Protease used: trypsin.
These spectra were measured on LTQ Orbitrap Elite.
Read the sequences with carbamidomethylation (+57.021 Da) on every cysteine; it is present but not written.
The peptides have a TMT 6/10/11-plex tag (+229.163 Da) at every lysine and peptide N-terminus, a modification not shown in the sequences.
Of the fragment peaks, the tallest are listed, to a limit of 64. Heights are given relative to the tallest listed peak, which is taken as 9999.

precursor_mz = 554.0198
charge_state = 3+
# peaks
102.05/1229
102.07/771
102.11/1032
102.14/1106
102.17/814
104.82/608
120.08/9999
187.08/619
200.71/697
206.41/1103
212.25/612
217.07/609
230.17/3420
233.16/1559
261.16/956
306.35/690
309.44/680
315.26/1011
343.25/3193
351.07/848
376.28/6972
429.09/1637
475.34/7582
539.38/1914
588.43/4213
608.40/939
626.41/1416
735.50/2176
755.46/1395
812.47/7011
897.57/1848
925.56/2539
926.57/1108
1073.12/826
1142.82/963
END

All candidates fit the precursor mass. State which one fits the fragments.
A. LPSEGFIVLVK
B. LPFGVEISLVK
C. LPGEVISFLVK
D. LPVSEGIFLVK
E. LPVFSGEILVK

The peptide is LPVSEGIFLVK (D). b and y ions matched to peaks: 4 for A, 4 for B, 6 for C, 10 for D and 5 for E.

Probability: 99%
Annotation:
- imm F, 120.08
- y2, 475.34
- b6, 812.47
- y1, 376.28
- y3, 588.43
- intact tag, 230.17
- b1, 343.25
- b7, 925.56
- y4, 735.50
- b3, 539.38
- internal-IF-CO, 233.16
- b4, 626.41
- b5, 755.46
- imm E, 102.05
- a1, 315.26
- internal-IF, 261.16
- b4-H2O, 608.40